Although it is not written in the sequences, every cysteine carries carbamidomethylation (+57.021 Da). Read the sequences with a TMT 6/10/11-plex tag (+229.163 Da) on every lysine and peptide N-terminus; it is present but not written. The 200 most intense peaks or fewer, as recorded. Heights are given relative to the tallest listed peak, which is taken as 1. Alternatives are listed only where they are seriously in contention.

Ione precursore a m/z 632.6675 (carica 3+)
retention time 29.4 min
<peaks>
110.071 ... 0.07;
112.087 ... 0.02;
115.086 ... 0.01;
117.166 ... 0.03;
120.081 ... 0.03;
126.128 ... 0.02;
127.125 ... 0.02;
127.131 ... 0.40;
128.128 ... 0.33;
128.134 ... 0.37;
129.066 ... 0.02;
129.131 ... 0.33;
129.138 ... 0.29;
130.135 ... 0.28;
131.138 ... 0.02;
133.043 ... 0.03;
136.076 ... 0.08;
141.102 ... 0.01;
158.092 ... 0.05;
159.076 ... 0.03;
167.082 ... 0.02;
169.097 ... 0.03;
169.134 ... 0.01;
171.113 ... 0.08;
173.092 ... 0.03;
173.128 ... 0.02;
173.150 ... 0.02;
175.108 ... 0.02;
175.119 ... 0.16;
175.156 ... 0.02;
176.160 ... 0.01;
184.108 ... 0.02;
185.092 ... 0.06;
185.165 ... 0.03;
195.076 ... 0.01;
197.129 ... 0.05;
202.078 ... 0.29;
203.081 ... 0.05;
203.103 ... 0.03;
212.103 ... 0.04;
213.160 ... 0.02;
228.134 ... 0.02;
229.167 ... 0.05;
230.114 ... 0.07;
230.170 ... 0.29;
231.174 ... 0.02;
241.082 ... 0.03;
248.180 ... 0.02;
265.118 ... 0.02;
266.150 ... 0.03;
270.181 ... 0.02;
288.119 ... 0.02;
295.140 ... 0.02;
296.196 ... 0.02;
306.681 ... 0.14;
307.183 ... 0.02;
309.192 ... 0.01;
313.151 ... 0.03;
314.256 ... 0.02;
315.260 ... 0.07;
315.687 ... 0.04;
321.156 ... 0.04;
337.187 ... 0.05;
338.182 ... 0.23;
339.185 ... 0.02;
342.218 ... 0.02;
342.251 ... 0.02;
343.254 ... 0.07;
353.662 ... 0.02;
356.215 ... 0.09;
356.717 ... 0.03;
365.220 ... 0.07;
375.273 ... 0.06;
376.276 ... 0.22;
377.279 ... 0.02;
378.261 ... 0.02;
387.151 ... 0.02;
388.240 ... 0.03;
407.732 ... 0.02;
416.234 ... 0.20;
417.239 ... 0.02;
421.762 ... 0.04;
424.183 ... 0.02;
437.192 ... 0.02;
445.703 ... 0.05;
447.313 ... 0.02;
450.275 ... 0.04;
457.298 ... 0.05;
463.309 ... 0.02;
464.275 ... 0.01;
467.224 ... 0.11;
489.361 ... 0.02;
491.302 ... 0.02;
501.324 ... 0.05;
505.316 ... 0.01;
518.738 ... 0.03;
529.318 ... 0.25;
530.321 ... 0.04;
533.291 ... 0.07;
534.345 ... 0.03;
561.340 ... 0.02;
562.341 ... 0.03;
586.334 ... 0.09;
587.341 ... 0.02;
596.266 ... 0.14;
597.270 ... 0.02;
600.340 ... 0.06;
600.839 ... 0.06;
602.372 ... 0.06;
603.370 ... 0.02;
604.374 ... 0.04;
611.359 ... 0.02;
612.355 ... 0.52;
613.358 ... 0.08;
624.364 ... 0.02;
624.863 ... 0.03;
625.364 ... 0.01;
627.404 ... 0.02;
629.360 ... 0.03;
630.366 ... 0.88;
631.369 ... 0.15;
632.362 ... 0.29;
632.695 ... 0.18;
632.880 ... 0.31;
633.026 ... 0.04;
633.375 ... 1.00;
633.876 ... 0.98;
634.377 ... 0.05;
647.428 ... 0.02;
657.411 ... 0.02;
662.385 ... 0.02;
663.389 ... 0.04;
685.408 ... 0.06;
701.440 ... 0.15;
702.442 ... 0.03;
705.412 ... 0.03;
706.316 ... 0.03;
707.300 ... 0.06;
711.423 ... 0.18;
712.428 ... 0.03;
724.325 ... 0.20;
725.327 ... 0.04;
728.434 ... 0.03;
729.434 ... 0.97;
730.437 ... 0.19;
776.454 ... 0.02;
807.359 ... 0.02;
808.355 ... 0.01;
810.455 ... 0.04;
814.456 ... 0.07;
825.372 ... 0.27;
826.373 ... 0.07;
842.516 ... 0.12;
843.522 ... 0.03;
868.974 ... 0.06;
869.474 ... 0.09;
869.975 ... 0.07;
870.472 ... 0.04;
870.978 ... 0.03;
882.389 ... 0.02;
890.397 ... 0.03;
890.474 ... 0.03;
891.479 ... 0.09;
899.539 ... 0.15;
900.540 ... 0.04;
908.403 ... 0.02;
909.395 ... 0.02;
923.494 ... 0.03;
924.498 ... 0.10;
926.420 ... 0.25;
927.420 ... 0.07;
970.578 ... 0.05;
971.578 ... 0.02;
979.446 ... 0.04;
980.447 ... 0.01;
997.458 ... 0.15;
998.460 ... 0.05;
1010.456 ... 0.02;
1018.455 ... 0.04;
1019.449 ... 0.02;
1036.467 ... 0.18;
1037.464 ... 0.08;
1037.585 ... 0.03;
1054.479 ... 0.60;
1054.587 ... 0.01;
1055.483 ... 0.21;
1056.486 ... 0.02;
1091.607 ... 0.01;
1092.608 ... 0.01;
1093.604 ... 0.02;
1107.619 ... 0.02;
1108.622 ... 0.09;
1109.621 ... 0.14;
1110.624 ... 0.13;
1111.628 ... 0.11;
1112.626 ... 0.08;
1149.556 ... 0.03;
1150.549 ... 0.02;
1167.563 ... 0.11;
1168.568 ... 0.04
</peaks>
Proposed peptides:
1) GEITVIGATTQEEYR (0.99)
Modifications: only the fixed ones
Calculated mass: 1894.9839 Da
Matched intensity: 59%
Bond coverage: 13 of 14
Stretches of unproven order: G1-E2
Labelled peaks:
R-NH3 immonium: 112.087
reporter ion: 126.128
reporter ion: 127.125
reporter ion: 127.131
reporter ion: 128.128
reporter ion: 128.134
int(GA): 129.066
reporter ion: 129.131
reporter ion: 129.138
reporter ion: 130.135
reporter ion: 131.138
Y immonium: 136.076
y(1)-NH3: 158.092
int(IG): 171.113
int(AT): 173.092
int(TT-CO): 175.108
y(1): 175.119
int(TT-H2O): 185.092
int(VI-CO): 185.165
int(TT): 203.103
int(TQ-H2O): 212.103
int(VI): 213.160
int(TQ): 230.114
tag ion: 230.170
tag ion isotope: 231.174
int(VIG): 270.181
y(2)-NH3: 321.156
y(2): 338.182
y(2) isotope: 339.185
y(5)-H2O++: 353.662
int(QEE): 387.151
a(2): 388.240
b(2): 416.234
b(2) isotope: 417.239
y(3): 467.224
a(3): 501.324
y(9)-H2O++: 518.738
b(3): 529.318
b(3) isotope: 530.321
y(4): 596.266
y(4) isotope: 597.270
a(4): 602.372
a(4) isotope: 603.370
b(4)-H2O: 612.355
b(4)-H2O isotope: 613.358
b(4): 630.366
b(4) isotope: 631.369
a(5): 701.440
a(5) isotope: 702.442
y(5)-H2O: 706.316
y(5)-NH3: 707.300
b(5)-H2O: 711.423
b(5)-H2O isotope: 712.428
y(5): 724.325
y(5) isotope: 725.327
b(5): 729.434
b(5) isotope: 730.437
y(6)-H2O: 807.359
y(6)-H2O isotope: 808.355
y(6): 825.372
y(6) isotope: 826.373
b(6): 842.516
b(6) isotope: 843.522
b(7): 899.539
b(7) isotope: 900.540
y(7)-H2O: 908.403
y(7)-NH3: 909.395
y(7): 926.420
y(7) isotope: 927.420
b(8): 970.578
b(8) isotope: 971.578
y(8)-H2O: 979.446
y(8)-H2O isotope: 980.447
y(8): 997.458
y(8) isotope: 998.460
y(9)-H2O: 1036.467
y(9)-H2O isotope: 1037.464
y(9): 1054.479
y(9) isotope: 1055.483
y(9) 2nd isotope: 1056.486
y(10)-H2O: 1149.556
y(10): 1167.563
y(10) isotope: 1168.568

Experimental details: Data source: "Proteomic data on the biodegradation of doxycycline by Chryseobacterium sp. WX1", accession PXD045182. The sample derives from Chryseobacterium sp. P567. Sample details: strain: WX1; material: cells; time: 24 h; medium: doxycycline degradation medium. Digestion protease: trypsin. The measurements used Orbitrap Exploris 480 as the mass spectrometer and HCD for fragmentation.